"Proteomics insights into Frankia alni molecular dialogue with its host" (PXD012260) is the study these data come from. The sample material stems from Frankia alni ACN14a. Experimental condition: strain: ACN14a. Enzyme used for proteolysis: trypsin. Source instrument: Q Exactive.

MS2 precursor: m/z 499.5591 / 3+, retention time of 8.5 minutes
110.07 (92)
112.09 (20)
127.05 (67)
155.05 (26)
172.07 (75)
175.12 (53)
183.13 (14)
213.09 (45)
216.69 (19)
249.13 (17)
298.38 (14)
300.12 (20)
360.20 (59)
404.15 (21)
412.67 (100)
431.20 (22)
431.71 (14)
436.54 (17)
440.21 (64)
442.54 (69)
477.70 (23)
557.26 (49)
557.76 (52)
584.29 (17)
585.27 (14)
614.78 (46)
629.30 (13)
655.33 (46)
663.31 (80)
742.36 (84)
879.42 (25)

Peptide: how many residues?
15 residues.

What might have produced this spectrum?
GNPDSFHSASHGAGR (firm, 99%)

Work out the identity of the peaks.
m/z 110.07: imm. H
m/z 112.09: imm. R-NH3
m/z 155.05: b2-NH3
m/z 172.07: b2
m/z 175.12: y1
m/z 213.09: int PD
m/z 249.13: y5 2+
m/z 300.12: int PDS
m/z 360.20: y4
m/z 412.67: b8-H2O 2+
m/z 431.20: y9-H2O 2+
m/z 440.21: y9 2+
m/z 442.54: y13 3+
m/z 557.26: y11 2+
m/z 557.76: y11 2+ M+1
m/z 584.29: y6
m/z 614.78: y12 2+
m/z 655.33: y7
m/z 663.31: y13 2+
m/z 742.36: y8
m/z 879.42: y9